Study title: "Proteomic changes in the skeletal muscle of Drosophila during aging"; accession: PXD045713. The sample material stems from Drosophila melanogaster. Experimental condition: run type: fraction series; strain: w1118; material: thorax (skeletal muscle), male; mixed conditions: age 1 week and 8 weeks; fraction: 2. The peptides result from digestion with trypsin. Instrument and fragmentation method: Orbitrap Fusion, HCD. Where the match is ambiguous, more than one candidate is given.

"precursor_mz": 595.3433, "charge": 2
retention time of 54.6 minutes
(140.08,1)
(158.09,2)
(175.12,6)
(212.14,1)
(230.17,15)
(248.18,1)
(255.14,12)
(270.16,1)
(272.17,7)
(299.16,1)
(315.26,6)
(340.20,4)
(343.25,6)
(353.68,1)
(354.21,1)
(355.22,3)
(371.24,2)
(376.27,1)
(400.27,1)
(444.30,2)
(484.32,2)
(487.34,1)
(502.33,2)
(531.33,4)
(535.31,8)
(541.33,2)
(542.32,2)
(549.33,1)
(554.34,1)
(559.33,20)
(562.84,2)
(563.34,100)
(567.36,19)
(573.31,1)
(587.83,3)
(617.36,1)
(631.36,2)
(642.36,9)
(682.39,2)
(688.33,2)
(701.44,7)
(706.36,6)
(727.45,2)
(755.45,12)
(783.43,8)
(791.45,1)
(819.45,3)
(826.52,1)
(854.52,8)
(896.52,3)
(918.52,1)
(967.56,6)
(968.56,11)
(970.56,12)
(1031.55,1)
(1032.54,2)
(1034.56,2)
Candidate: [+229.1629]-ITDM[+15.9949]IVPR (prob. 0.99)
Error: -1.6 ppm; Explained intensity: 74%; Bond coverage: 7 of 7; Species: Drosophila melanogaster; Precursor neutral mass: 1188.672 Da; Order taken from the database: none
Peak annotations:
(140.08,1) "?"
(158.09,2) "y1-NH3"
(175.12,6) "y1"
(212.14,1) "?"
(230.17,15) "cleaved tag"
(248.18,1) "?"
(255.14,12) "y2-NH3"
(270.16,1) "?"
(272.17,7) "y2"
(299.16,1) "?"
(315.26,6) "a1"
(340.20,4) "?"
(343.25,6) "b1"
(353.68,1) "?"
(354.21,1) "y3-NH3"
(355.22,3) "?"
(371.24,2) "y3"
(376.27,1) "?"
(400.27,1) "?"
(444.30,2) "b2"
(484.32,2) "y4"
(487.34,1) "?"
(502.33,2) "?"
(531.33,4) "a3"
(535.31,8) "?"
(541.33,2) "?"
(542.32,2) "?"
(549.33,1) "?"
(554.34,1) "?"
(559.33,20) "b3"
(562.84,2) "?"
(563.34,100) "prec-CH4SO²⁺"
(567.36,19) "y5-CH4SO"
(573.31,1) "?"
(587.83,3) "?"
(617.36,1) "?"
(631.36,2) "y5"
(642.36,9) "b4-CH4SO"
(682.39,2) "y6-CH4SO"
(688.33,2) "?"
(701.44,7) "?"
(706.36,6) "b4"
(727.45,2) "?"
(755.45,12) "b5-CH4SO"
(783.43,8) "y7-CH4SO"
(791.45,1) "a5"
(819.45,3) "b5"
(826.52,1) "?"
(854.52,8) "b6-CH4SO"
(896.52,3) "?"
(918.52,1) "b6"
(967.56,6) "?"
(968.56,11) "?"
(970.56,12) "?"
(1031.55,1) "?"
(1032.54,2) "?"
(1034.56,2) "?"